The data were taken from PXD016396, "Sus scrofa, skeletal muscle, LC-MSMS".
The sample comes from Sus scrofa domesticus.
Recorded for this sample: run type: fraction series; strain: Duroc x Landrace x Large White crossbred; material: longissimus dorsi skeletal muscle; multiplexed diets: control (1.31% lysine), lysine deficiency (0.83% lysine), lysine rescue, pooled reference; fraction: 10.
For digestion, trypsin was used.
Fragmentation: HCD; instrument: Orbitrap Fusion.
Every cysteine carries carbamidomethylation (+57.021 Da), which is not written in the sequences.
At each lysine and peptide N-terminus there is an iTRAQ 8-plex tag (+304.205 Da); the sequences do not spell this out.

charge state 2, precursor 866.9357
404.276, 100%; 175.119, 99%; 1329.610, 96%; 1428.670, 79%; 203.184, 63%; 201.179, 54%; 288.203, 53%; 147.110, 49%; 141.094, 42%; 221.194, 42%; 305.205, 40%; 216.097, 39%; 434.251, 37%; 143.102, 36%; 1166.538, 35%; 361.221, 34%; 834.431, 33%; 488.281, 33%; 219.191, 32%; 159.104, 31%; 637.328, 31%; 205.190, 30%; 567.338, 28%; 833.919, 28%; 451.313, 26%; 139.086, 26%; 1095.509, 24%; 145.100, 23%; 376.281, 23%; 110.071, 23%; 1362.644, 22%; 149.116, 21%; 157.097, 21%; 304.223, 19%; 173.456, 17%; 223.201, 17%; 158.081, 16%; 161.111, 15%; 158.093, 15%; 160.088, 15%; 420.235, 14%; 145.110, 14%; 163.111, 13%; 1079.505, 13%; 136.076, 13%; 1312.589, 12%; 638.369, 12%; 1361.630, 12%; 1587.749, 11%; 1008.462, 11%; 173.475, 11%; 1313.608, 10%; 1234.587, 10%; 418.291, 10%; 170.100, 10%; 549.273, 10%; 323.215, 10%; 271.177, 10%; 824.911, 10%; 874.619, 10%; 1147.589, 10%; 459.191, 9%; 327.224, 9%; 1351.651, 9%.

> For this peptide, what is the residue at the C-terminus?
The residue is arginine (R).

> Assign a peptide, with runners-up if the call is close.
VYASNQEFESVR (high)

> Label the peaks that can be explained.
immonium Y = 136.076, y1-NH3 = 158.093, y1 = 175.119, y3 = 361.221, a1 = 376.281, b1 = 404.276, b2 = 567.338, y5 = 637.328, b3 = 638.369, y8 = 1008.462, y9 = 1095.509, y10 = 1166.538, y11-NH3 = 1312.589, y11 = 1329.610

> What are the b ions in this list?
b1, b2 and b3.

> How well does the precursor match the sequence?
The m/z should be 866.9440 in theory, so the error is -9.6 ppm.

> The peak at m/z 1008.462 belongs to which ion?
Ion y8 is the peak at m/z 1008.462: the last 8 residues (NQEFESVR), charge 1+.

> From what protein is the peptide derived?
Ubiquitin carboxyl-terminal hydrolase 47 (A0A8D1Y4M3), residues 1089 to 1100 (shared; other genes: 13).